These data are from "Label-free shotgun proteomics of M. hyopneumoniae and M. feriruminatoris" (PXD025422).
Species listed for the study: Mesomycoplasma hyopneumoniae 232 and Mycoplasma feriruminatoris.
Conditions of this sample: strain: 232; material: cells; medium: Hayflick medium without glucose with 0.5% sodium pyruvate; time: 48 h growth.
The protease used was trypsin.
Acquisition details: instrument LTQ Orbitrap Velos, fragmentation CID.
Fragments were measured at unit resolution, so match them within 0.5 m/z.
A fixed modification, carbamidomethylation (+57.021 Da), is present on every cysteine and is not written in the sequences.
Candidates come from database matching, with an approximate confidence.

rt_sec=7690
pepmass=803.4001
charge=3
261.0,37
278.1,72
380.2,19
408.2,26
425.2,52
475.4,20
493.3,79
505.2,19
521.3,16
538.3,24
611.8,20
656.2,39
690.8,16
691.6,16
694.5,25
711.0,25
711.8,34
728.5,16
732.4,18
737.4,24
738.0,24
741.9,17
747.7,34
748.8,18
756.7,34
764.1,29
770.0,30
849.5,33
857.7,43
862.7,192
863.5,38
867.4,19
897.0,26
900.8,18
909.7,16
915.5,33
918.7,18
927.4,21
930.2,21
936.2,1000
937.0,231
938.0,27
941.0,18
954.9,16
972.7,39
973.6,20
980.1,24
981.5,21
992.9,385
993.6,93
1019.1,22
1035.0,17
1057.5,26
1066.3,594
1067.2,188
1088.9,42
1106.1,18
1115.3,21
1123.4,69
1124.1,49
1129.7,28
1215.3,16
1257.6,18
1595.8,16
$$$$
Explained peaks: 694.5 [y6], 857.7 [y7], 972.7 [y8], 747.7 [y13²⁺], 862.7 [y15²⁺], 936.2 [y16²⁺], 992.9 [y17²⁺], 1066.3 [y18²⁺], 278.1 [b2], 425.2 [b3], 538.3 [b4], 915.5 [b7], 408.2 [b3-NH3], 973.6 [y8 isotope]
Peptide matches:
#1 YNFLFDDLASHLDYTFLVSK [99%]
Modifications: none | Formula: C115H162N24O33 | Intensity explained: 60% | From protein: Uncharacterized protein (mhp493, Q600G2) | Residues: 418-437 | Taxon: Mesomycoplasma hyopneumoniae | Residues the ladder does not order: Y1-N2, L8-L12, T15-K20